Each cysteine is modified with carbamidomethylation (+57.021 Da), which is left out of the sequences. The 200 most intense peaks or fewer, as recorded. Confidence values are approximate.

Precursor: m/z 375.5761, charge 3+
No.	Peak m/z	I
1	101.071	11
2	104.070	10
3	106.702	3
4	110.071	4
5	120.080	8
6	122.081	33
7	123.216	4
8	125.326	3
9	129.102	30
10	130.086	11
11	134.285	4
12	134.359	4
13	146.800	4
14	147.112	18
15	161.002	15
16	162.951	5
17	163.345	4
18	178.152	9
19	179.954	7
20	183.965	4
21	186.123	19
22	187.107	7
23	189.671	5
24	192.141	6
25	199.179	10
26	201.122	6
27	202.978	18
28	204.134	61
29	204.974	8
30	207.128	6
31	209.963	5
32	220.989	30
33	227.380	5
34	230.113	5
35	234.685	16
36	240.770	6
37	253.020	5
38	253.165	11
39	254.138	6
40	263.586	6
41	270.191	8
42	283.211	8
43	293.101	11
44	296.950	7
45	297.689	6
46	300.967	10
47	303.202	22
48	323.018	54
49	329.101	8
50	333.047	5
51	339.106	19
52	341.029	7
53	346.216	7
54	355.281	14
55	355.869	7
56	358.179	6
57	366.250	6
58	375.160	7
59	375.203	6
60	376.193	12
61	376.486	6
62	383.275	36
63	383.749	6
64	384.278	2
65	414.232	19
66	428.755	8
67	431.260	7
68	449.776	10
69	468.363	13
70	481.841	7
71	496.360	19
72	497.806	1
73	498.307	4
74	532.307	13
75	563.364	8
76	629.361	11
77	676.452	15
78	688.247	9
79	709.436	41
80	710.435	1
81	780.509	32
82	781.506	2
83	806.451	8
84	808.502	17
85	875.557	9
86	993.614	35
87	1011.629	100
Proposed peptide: ILRIPTQVGK (prob. 99%)
Modifications: none | Elemental formula: C51H93N15O13 | Theoretical neutral mass: 1123.7077 Da | Intensity explained: 45% | Bond coverage: 9 of 9 | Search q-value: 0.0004 | Measured neutral mass: 1123.706 Da | Residues whose order the peaks leave open: none
Peak annotations: immonium Q (101.07) | y1-H2O (129.10) | y1-NH3 (130.09) | y1 (147.11) | y2-H2O (186.12) | y2-NH3 (187.11) | b3++ (192.14) | a2 (199.18) | y2 (204.13) | y3 (303.20) | a3 (355.28) | b3-NH3 (366.25) | b3 (383.28) | b3 isotope (384.28) | y4-NH3 (414.23) | y4 (431.26) | y8++ (449.78) | a4 (468.36) | b4 (496.36) | y9-NH3++ (497.81) | y5 (532.31) | y6 (629.36) | b6-H2O (676.45) | y9-H2O (993.61) | y9 (1011.63)

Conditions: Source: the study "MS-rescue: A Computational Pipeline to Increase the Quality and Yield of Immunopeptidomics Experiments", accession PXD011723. The sample was prepared from Homo sapiens. The peptides were analyzed without enzymatic digestion. Instrument | Orbitrap Fusion Lumos.